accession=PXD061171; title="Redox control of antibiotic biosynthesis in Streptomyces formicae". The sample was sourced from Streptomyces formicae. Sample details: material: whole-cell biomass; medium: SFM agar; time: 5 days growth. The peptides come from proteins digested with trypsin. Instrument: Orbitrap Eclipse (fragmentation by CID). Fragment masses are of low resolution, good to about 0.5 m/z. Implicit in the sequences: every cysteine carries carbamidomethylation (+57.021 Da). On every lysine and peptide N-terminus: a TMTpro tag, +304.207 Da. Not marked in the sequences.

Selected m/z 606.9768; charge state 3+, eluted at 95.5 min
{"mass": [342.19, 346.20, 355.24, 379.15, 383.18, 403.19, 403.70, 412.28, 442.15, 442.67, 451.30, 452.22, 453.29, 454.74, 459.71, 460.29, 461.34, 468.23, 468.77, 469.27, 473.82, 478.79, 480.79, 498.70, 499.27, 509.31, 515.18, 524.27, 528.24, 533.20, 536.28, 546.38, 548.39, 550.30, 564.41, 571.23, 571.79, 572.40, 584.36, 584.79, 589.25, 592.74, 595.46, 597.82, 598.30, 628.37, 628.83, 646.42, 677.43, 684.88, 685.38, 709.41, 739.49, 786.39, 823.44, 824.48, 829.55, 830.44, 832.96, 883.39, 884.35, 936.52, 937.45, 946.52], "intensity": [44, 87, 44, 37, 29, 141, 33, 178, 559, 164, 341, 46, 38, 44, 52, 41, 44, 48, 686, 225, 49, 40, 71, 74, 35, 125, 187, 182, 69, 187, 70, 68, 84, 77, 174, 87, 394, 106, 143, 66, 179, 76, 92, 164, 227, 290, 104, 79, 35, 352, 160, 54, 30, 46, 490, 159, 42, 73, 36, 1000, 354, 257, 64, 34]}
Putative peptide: VGFTNLPEEWWH
ID confidence: confident, 99%
Chemical formula: C81[13C]7H120N18[15N]2O22 | Matched intensity: 41% | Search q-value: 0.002 | Taxon: Streptomyces formicae | Peptide ends: one end was not made by the enzyme
Marked peaks: y2 342.19 | y6 2+ 442.15 | b2 461.34 | b6 2+ 468.77 | y7 2+ 498.70 | y3 528.24 | b4 709.41 | y5 786.39 | b5 823.44 | b5 13C 824.48 | y6 883.39 | y6 13C 884.35 | b6 936.52 | b6 13C 937.45